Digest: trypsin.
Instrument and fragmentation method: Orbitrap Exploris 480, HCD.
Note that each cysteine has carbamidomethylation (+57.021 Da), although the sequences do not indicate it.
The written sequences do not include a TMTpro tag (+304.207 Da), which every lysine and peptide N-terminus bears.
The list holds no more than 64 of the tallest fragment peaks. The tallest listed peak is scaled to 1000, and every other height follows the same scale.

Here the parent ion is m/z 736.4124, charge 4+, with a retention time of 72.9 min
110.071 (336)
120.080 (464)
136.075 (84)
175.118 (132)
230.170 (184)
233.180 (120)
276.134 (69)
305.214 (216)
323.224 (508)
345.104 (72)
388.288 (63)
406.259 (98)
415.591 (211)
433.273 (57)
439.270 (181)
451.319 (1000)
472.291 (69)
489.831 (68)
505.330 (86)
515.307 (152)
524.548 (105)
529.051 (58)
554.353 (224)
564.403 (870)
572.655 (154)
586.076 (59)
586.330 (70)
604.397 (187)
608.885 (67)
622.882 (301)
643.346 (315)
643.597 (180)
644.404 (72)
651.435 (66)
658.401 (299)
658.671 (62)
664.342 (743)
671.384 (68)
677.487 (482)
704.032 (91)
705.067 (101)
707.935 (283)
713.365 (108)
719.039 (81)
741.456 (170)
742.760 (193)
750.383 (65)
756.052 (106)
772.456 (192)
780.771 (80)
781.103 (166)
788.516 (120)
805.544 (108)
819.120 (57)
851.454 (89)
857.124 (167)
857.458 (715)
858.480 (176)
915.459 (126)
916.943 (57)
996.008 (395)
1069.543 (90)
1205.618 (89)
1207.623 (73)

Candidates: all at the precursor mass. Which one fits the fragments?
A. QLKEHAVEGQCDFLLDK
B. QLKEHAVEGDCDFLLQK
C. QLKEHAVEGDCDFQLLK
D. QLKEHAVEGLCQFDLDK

Candidate C. Per candidate, the matched b and y ions number 12 for A, 19 for B, 22 for C and 12 for D.

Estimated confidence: 99%
Peaks accounted for:
  451.319 y1
  564.403 y2
  677.487 y3
  805.544 y4
  433.273 b1
  489.831 b3 2+
  554.353 b4 2+
  622.882 b5 2+
  415.591 b5 3+
  658.401 b6 2+
  439.270 b6 3+
  707.935 b7 2+
  472.291 b7 3+
  772.456 b8 2+
  515.307 b8 3+
  858.480 b10 2+
  572.655 b10 3+
  996.008 b12 2+
  664.342 b12 3+
  1069.543 b13 2+
  713.365 b13 3+
  756.052 b14 3+
  788.516 y4-NH3
  276.134 int FQ
  110.071 imm H
  120.080 imm F
  305.214 whole tag